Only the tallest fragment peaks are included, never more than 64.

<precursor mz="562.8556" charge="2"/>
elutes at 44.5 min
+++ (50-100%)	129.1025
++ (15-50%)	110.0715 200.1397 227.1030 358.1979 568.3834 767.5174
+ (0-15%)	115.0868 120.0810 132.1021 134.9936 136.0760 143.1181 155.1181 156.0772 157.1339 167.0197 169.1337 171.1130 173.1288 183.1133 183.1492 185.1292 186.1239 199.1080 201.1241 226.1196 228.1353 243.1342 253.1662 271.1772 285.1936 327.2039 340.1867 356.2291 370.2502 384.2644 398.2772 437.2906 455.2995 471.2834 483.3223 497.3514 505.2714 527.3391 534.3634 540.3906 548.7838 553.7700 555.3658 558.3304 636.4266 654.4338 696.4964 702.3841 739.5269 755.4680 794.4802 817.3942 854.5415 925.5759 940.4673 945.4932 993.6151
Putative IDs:
1. AKAVGKVIPEL	50%
2. AKAVGKVLPEL	50%
I/L variants: identical fragment masses.
Matched peaks for the first candidate: y3 = 358.1979, b8 = 767.5174, b2 = 200.1397, y9 = 925.5759, y7 = 755.4680, internal AVG = 228.1353, internal GKVI = 398.2772, b7 = 654.4338, y2-H2O = 243.1342, y8 = 854.5415, y1 = 132.1021, b3 = 271.1772, b7-H2O = 636.4266, y4 = 471.2834, b3-H2O = 253.1662, y3-H2O = 340.1867, b2-NH3 = 183.1133, internal VGK = 285.1936, internal KAVG = 356.2291, y10++ = 527.3391, b6 = 555.3658, b8++ = 384.2644, b10 = 993.6151, a8 = 739.5269, b4 = 370.2502

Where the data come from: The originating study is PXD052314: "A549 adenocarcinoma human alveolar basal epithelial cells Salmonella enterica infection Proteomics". Species listed for the study: Escherichia coli and Homo sapiens. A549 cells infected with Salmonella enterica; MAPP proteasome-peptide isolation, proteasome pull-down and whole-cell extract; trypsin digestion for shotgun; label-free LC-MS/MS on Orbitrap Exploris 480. Sample conditions: strain: A549; material: cells. No protease step here; the peptides were measured undigested. Recorded with HCD fragmentation (instrument: Orbitrap Exploris 480).